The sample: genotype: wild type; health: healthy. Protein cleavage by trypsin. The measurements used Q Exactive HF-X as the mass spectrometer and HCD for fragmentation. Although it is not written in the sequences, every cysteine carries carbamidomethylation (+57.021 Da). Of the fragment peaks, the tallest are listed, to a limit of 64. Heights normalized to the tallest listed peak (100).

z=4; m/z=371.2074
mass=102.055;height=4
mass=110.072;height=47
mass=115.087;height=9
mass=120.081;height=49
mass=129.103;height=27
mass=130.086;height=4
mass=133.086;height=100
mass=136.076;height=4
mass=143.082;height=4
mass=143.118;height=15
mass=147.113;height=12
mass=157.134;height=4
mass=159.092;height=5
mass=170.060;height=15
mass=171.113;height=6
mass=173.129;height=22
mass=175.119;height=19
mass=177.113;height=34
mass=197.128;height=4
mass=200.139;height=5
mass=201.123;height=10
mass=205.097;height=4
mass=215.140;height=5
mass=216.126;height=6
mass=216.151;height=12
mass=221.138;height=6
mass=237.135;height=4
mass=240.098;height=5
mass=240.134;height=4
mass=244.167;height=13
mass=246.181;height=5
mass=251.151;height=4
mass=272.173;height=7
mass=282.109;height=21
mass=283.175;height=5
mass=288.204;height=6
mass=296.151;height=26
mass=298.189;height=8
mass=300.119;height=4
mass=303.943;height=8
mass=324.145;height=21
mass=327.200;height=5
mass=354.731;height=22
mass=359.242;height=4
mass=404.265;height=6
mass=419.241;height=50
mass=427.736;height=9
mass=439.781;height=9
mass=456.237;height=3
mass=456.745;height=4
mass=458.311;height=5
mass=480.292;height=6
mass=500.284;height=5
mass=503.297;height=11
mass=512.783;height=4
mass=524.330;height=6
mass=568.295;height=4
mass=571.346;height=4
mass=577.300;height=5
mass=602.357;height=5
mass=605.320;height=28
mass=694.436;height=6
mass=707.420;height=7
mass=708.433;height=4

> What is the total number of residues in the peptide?
Residue count: 13.

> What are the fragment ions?
y1	175.119
y2	288.204
y4	503.297
y5	602.357
y7++	427.736
y8++	456.237
y9++	512.783
y10++	577.300
b2	201.123
b5	571.346
y10-H2O++	568.295
a2	173.129
imm E	102.055
imm H	110.072

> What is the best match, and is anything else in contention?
{"SIKELGDHVTNLR": "99%"}